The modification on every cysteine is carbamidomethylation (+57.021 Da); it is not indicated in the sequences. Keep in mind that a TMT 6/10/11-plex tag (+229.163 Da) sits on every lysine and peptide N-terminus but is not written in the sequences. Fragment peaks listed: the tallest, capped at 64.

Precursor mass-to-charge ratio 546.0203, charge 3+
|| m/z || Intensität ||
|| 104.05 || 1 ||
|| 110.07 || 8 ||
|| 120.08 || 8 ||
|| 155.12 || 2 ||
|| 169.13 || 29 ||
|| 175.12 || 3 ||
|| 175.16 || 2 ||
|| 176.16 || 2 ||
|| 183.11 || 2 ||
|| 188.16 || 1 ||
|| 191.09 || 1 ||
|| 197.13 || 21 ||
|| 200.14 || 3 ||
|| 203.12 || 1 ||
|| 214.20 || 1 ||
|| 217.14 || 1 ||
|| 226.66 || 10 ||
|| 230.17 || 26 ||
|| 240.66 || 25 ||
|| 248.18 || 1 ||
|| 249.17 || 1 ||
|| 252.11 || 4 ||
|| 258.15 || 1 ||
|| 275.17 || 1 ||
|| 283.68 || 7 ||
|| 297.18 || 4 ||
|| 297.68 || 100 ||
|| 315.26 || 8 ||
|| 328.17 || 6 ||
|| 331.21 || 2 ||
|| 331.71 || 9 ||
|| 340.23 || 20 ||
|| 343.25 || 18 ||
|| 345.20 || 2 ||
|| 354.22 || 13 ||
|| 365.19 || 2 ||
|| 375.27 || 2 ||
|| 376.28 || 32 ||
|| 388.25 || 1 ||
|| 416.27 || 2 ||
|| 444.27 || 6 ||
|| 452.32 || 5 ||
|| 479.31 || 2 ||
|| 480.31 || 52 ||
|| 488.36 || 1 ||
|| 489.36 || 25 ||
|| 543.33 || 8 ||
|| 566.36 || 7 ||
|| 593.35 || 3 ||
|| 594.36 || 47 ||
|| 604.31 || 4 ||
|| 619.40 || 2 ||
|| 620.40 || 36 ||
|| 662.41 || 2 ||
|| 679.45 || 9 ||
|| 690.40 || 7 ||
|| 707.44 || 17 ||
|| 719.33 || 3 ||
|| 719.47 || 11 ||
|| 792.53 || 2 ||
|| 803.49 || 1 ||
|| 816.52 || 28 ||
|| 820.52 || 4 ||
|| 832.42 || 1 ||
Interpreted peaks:
376.28: y1 +K
489.36: y2 +L
620.40: y3 +M
719.47: y4 +V
816.52: y5 +P
343.25: b1 +I
480.31: b2 +H
240.66: b2^2
594.36: b3 +N
297.68: b3^2
707.44: b4 +L
354.22: b4^2
820.52: b5 +I
315.26: a1
452.32: a2
566.36: a3
679.45: a4
792.53: a5
169.13: internal-PV-CO
197.13: internal-PV
252.11: internal-HN
328.17: internal-PVM
365.19: internal-HNL
104.05: M immonium
110.07: H immonium
230.17: cleaved tag
Candidate sequences:
* IHNLIPVMLK [99%]
Intensity explained: 80%; Backbone bonds with an ion: 9 of 9; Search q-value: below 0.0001; Species: Mus musculus; Precursor neutral mass: 1635.039 Da
Likely interfering peptide: DVVFLIDGSEGVR, charge 3, m/z 545.64; its peaks: y1 175.12, y3 331.21, b2 444.27, b3 543.33, y6 604.31, b4 690.40, y7 719.33, b5 803.49, y8 832.42

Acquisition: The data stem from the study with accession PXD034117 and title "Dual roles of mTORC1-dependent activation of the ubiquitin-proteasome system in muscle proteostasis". Sample source (organism): Mus musculus. The sample: material: skeletal muscle. Peptides were generated by digestion with trypsin. Data were collected on Q Exactive HF.